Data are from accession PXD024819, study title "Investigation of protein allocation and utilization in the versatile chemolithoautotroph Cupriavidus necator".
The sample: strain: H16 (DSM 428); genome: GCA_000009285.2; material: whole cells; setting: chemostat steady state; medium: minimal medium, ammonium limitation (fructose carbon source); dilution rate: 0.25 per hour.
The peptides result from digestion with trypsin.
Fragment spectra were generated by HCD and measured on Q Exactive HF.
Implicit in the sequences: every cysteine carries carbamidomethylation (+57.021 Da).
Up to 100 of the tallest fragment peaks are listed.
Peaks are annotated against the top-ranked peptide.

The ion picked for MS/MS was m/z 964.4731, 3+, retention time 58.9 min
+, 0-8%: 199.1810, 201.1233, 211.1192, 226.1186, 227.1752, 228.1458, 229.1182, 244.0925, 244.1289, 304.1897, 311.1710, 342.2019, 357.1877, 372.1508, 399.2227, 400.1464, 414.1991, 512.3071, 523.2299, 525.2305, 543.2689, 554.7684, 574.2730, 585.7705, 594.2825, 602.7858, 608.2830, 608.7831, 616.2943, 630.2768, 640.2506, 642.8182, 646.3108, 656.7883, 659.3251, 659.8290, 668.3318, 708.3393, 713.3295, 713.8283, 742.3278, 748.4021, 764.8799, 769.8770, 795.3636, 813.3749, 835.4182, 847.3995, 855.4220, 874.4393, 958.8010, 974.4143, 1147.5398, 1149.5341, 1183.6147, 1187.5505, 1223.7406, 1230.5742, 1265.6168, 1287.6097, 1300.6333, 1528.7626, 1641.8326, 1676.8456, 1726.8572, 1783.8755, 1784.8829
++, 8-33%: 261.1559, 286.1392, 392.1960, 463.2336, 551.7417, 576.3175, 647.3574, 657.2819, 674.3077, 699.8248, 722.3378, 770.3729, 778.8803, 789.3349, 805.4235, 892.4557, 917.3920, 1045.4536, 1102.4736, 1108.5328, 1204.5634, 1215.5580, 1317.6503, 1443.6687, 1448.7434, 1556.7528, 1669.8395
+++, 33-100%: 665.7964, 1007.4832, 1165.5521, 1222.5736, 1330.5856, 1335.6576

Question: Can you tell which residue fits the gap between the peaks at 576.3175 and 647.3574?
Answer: A difference of 71.0399 is observed; it matches alanine (A), residue mass 71.0371.

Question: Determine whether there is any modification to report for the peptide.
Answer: Yes (deamidation on N18).

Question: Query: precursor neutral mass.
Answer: First m/z − 1.00728, then × 3: 2890.397 Da.

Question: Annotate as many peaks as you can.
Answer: 261.1559 -> y2, 392.1960 -> y3, 463.2336 -> y4, 576.3175 -> y5, 647.3574 -> y6, 748.4021 -> y7, 805.4235 -> y8, 892.4557 -> y9, 1007.4832 -> y10, 1108.5328 -> y11, 554.7684 -> y11(2+), 1165.5521 -> y12, 1222.5736 -> y13, 1335.6576 -> y14, 668.3318 -> y14(2+), 1448.7434 -> y15, 1676.8456 -> y17, 228.1458 -> b2, 357.1877 -> b3, 543.2689 -> b4, 674.3077 -> b5, 789.3349 -> b6, 917.3920 -> b7, 1045.4536 -> b8, 523.2299 -> b8(2+), 1102.4736 -> b9, 551.7417 -> b9(2+), 1215.5580 -> b10, 608.2830 -> b10(2+), 1330.5856 -> b11, 665.7964 -> b11(2+), 1443.6687 -> b12, 722.3378 -> b12(2+), 1556.7528 -> b13, 778.8803 -> b13(2+), 1669.8395 -> b14, 835.4182 -> b14(2+), 1726.8572 -> b15, 1783.8755 -> b16, 244.1289 -> y2-17, 874.4393 -> y9-18, 1147.5398 -> y12-18, 574.2730 -> y12-18(2+), 1204.5634 -> y13-18, 602.7858 -> y13-18(2+), 1317.6503 -> y14-18, 659.3251 -> y14-18(2+), 211.1192 -> b2-17, 657.2819 -> b5-17, 656.7883 -> b11-18(2+), 713.3295 -> b12-18(2+), 713.8283 -> b12-17(2+), 769.8770 -> b13-18(2+), 770.3729 -> b13-17(2+), 855.4220 -> b15-17(2+), 646.3108 -> a5, 1528.7626 -> a13, 1641.8326 -> a14, 958.8010 -> p-17(3+), 199.1810 -> int LL-28, 201.1233 -> int LD-28, 227.1752 -> int LL, 229.1182 -> int LD, 244.0925 -> int DQ, 286.1392 -> int GLD, 342.2019 -> int LDL, 372.1508 -> int DQQ, 399.2227 -> int GLDL, 414.1991 -> int QGLD, 608.7831 -> b10(2+) 13C, 659.8290 -> y14-18(2+) 13C, 1784.8829 -> b16 13C

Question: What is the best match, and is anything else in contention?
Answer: {"AREWMDQQGLDLLLGGTN(deam)SGTALAMNK": "99%"}

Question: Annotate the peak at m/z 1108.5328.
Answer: The m/z 1108.5328 peak is y11, meaning the last 11 residues (TNSGTALAMNK), charge 1+.